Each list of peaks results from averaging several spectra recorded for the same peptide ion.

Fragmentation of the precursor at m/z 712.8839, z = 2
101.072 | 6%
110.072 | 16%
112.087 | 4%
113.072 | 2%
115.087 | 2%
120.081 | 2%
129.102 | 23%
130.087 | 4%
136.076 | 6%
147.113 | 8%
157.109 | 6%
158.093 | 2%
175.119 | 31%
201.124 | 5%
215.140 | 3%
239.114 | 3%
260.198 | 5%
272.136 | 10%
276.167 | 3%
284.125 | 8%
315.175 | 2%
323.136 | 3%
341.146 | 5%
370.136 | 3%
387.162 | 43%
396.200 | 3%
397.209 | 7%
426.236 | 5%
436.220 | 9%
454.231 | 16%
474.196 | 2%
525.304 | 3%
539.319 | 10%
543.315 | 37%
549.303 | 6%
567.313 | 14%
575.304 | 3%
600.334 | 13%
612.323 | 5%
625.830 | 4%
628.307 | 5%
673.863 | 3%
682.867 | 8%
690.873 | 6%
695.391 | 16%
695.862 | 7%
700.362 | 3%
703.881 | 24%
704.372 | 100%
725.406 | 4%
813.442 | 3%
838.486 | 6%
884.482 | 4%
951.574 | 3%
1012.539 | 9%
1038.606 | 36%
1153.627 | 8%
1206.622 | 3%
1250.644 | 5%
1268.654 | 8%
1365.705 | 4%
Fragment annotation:
imm(Q)	101.072
imm(H)	110.072
imm(R-NH3)	112.087
y1-H2O	157.109
y1-NH3	158.093
y1	175.119
internal-SI	201.124
internal-HT	239.114
b2	272.136
y2	276.167
b3-NH3	370.136
b3	387.162
y3-NH3	396.200
b4	474.196
b10++	575.304
y5	612.323
b11++	625.830
b6	700.362
parent-H2O++	703.881
parent-NH3++	704.372
y6	725.406
b7	813.442
y7	838.486
b8	884.482
y8	951.574
b9	1012.539
y9	1038.606
y10	1153.627
b11	1250.644
y11	1268.654
Likeliest peptide: RDDSILLAQHTR
Reliability: high
Modified residues: none | Calculated mass: 1423.7532 Da | Explained intensity: 60% | Order not shown by the fragments: none

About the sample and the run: Taxon: Escherichia coli. MS/MS fragmentation: HCD.